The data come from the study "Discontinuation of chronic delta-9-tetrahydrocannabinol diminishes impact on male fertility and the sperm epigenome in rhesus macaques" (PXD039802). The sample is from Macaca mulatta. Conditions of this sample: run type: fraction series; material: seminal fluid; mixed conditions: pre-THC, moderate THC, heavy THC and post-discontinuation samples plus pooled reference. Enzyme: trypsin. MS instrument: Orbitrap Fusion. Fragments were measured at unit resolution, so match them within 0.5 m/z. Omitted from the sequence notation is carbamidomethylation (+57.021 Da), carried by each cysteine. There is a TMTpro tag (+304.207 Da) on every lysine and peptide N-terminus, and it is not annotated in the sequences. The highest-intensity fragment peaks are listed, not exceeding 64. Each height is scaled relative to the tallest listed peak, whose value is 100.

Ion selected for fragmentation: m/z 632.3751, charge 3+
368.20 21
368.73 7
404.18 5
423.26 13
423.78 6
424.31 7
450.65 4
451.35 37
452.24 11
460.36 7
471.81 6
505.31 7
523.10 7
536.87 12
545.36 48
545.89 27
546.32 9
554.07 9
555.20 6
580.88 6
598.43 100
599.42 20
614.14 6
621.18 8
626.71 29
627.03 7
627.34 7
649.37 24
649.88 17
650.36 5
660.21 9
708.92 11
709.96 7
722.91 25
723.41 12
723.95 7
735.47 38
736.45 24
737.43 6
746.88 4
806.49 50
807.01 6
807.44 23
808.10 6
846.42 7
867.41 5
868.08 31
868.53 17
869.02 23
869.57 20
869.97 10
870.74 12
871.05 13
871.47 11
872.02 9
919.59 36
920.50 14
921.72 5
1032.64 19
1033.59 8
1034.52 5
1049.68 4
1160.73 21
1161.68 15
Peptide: VTWDLLQHFK (99%)
Molecular formula: C78[13C]14H141N17[15N]4O21 | Precursor mass error: +3.8 ppm | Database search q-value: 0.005 | Protein match: ABC transporter domain-containing protein (A0A5F8AR55) | Precursor neutral mass: 1894.103 Da
Fragment annotation: y1 451.35, y1 iso1 452.24, b5++ 460.36, b2 505.31, y6++ 545.36, b7++ 580.88, y2 598.43, y2 iso1 599.42, prec-H2O+++ 626.71, b8++ 649.37, b9++ 722.91, y3 735.47, y3 iso1 736.45, b4 806.49, y4-NH3 846.42, b5 919.59, b5 iso1 920.50, b6 1032.64, b6 iso1 1033.59, b7 1160.73, b7 iso1 1161.68